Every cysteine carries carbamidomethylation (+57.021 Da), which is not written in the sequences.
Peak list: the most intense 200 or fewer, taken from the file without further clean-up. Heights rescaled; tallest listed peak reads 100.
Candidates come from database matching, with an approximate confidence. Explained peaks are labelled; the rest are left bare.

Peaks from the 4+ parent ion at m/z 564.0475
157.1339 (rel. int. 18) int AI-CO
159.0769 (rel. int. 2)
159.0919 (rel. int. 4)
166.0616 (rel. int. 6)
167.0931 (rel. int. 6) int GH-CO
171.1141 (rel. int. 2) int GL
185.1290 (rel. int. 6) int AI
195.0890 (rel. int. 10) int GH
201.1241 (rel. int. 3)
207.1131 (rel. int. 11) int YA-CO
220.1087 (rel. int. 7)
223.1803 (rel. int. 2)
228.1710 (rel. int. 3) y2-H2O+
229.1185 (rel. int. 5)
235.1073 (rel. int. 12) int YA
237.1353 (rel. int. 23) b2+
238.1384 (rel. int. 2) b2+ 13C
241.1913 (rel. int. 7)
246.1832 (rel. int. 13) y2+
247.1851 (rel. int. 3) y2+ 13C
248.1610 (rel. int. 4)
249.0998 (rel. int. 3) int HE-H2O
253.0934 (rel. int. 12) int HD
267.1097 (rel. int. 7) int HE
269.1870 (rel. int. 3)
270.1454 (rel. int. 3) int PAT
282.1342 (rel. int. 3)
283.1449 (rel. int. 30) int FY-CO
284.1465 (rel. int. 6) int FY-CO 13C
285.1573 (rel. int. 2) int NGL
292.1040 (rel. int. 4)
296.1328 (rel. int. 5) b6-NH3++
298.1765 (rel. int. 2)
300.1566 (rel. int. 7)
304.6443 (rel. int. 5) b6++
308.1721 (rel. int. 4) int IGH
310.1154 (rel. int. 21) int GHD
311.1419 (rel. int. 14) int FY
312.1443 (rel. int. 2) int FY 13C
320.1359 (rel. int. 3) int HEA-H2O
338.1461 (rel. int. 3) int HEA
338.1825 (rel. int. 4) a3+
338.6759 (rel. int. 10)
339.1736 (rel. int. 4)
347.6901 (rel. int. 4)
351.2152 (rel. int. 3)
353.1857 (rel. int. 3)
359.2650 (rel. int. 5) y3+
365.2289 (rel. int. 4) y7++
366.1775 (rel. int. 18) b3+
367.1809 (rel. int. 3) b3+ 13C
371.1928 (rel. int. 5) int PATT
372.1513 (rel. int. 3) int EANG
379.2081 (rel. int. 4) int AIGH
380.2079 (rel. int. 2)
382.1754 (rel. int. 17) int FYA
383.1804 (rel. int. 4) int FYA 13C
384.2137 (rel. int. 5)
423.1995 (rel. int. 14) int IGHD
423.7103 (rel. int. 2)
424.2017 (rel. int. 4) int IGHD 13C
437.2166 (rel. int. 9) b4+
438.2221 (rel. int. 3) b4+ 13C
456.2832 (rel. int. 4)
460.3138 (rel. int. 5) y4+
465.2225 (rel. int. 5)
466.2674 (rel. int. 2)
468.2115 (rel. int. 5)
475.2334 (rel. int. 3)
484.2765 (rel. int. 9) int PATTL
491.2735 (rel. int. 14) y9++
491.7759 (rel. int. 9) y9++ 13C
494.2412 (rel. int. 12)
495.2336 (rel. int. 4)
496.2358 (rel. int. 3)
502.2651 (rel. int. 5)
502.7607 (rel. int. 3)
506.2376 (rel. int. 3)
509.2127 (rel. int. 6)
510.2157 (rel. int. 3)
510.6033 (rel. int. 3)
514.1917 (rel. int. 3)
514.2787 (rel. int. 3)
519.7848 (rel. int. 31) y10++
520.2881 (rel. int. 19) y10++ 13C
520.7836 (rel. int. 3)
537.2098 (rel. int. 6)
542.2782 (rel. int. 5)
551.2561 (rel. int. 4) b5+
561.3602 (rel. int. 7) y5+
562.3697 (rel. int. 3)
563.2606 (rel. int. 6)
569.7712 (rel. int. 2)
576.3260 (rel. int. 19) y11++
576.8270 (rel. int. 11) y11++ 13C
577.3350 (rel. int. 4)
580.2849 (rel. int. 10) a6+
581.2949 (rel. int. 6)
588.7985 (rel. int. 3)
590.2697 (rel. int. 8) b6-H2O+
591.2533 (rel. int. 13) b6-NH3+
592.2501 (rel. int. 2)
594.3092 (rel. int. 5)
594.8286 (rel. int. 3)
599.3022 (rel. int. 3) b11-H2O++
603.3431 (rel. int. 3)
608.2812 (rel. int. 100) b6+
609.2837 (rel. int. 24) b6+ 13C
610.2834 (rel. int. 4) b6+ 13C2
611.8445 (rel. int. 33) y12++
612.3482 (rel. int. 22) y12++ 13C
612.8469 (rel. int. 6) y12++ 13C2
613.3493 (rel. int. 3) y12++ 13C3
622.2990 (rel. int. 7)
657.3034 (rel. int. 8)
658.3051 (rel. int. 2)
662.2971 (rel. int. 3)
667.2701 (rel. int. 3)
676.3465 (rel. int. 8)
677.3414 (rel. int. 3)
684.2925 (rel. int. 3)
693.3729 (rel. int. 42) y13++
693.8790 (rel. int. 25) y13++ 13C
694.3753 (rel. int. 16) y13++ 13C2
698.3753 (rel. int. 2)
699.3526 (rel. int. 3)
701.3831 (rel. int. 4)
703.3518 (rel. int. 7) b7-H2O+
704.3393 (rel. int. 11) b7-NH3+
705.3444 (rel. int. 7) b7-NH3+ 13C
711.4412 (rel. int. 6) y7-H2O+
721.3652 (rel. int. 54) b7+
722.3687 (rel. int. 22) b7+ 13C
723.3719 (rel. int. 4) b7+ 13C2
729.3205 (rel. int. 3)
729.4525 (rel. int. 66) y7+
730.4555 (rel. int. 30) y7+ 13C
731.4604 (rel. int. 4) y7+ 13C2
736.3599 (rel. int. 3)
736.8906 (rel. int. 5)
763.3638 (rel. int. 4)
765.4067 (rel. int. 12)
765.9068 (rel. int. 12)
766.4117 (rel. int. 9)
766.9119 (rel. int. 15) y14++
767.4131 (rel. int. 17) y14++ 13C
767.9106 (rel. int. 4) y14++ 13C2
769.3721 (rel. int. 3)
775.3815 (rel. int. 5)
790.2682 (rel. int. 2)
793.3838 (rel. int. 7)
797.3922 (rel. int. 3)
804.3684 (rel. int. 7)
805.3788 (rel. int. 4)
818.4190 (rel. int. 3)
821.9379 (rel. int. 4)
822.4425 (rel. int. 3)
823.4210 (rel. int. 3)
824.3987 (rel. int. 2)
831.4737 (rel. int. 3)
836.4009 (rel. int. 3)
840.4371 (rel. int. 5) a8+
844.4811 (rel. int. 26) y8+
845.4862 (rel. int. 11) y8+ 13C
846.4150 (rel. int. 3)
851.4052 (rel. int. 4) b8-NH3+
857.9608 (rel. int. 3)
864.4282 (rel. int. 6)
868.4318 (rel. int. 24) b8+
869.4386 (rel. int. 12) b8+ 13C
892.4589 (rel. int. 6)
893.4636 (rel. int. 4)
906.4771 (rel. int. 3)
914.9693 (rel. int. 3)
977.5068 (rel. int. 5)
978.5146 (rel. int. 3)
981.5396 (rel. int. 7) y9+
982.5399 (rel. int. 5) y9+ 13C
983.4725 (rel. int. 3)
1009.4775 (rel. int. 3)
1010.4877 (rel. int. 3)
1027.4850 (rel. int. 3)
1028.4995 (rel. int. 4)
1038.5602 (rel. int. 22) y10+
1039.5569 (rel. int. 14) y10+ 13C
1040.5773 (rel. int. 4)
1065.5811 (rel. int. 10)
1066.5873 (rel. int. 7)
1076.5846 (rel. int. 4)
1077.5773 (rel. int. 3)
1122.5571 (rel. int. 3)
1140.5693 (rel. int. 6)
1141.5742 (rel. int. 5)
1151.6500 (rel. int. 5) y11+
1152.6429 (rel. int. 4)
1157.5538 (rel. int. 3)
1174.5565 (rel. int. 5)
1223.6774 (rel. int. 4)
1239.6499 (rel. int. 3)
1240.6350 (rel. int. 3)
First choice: VHEANGLFYAIGHDPATTLVK [0.99]
Modified residues: none
Chemical formula: C103H157N27O30
Bond coverage: 17 of 20
Organism: Gibberella zeae
Precursor neutral mass: 2252.161 Da

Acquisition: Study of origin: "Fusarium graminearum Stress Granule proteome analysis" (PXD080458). In terms of species, the sample is from Fusarium graminearum. Experimental condition: extract: stress granule-enriched fraction. The protein sample was treated with trypsin for digestion. What were the spectra measured on? Q Exactive.